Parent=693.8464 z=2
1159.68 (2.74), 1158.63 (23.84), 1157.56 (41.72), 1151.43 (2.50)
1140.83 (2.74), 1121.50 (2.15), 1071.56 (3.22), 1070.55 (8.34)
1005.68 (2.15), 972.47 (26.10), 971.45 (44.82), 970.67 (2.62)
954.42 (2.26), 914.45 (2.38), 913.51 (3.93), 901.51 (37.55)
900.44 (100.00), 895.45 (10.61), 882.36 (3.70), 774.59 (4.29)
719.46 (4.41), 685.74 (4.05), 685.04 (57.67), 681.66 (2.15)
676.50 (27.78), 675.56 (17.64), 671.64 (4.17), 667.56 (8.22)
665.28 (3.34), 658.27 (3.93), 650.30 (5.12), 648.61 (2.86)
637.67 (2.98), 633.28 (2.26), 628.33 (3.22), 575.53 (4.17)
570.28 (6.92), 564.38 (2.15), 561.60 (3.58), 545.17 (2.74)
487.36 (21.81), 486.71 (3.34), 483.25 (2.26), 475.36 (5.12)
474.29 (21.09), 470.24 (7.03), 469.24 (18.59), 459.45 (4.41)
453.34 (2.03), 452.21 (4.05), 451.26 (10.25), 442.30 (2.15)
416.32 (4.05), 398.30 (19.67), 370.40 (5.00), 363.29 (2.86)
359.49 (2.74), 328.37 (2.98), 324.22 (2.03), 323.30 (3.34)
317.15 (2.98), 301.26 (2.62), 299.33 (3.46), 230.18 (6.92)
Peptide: TQSVAPNNTPETK
Certainty: 0.99
Theoretical neutral mass: 1385.6787 Da | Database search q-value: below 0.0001 | Precursor neutral mass: 1385.678 Da
Fragment assignments: 317.15 = b3 | 398.30 = b4-H2O | 416.32 = b4 | 469.24 = b5-H2O | 474.29 = y4 | 475.36 = y4 13C | 487.36 = b5 | 685.04 = prec-H2O++ | 882.36 = y8-H2O | 895.45 = b9-H2O | 900.44 = y8 | 901.51 = y8 13C | 913.51 = b9 | 914.45 = b9 13C | 954.42 = y9-NH3 | 971.45 = y9 | 972.47 = y9 13C | 1070.55 = y10 | 1071.56 = y10 13C | 1121.50 = b11-H2O | 1157.56 = y11 | 1158.63 = y11 13C

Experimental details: Species listed for the study: Bathymodiolus thermophilus and Bathymodiolus azoricus. Sample details: material: gill tissue. Peptides were generated by digestion with trypsin. The fragment scans are low resolution (about ±0.5 m/z).